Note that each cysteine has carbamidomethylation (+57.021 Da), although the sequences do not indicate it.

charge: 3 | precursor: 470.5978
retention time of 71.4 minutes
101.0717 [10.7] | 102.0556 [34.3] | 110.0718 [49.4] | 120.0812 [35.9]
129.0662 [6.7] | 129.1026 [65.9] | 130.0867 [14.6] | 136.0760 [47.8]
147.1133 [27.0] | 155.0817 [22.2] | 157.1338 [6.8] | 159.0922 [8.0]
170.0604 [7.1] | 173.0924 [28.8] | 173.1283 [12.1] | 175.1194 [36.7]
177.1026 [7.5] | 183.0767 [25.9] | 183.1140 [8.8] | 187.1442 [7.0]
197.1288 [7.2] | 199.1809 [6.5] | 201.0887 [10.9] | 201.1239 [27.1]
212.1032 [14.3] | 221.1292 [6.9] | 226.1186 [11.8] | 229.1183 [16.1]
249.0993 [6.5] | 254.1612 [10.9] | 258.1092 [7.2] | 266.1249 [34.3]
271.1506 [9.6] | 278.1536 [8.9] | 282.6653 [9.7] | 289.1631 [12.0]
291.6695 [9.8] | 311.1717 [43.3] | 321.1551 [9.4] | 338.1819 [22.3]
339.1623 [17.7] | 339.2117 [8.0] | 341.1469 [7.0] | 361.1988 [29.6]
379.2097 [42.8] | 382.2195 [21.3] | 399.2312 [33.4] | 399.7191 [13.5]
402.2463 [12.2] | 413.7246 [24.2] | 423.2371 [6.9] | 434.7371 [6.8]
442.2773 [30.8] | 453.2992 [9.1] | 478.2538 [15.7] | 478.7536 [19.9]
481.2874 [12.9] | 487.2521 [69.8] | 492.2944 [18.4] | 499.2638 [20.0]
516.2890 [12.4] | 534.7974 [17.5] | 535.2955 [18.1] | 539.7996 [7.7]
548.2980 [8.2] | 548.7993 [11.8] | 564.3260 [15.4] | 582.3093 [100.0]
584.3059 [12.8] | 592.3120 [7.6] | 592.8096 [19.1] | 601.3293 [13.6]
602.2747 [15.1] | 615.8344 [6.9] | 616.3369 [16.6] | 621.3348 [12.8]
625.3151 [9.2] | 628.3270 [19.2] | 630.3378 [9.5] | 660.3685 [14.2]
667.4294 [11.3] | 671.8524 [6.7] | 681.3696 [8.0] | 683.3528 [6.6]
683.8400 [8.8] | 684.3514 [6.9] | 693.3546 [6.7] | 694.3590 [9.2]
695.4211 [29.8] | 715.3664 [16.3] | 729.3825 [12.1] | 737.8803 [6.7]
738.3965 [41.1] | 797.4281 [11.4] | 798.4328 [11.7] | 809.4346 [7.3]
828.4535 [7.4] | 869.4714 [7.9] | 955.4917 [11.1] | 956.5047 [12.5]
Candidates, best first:
1. RPQVTLLDPNEK: very strong, 99%
PTMs: none | Molecular formula: C61H104N18O20 | Matched intensity: 22% | Backbone bonds with an ion: 8 of 11 | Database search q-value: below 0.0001 | Organism: Homo sapiens | Observed mass: 1408.772 Da
Assignments: y4+ 487.2521; y1-H2O+ 129.1026; immonium E 102.0556; b6+ 695.4211; y1+ 147.1133; b3+ 382.2195; y6+ 715.3664; b5-H2O+ 564.3260; y5+ 602.2747; y1-NH3+ 130.0867; b4+ 481.2874; a6+ 667.4294; b2+ 254.1612; immonium Q 101.0717; b5++ 291.6695; b5-H2O++ 282.6653; b6-H2O++ 339.2117; y7+ 828.4535

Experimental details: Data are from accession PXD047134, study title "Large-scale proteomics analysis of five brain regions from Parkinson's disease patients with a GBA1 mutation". The sample comes from Homo sapiens. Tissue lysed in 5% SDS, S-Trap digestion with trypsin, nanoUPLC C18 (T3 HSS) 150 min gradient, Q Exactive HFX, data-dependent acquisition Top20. Conditions of this sample: material: brain tissue; clinical group: idiopathic Parkinson's disease. The proteins were cleaved with trypsin. Peptide fragmentation: HCD.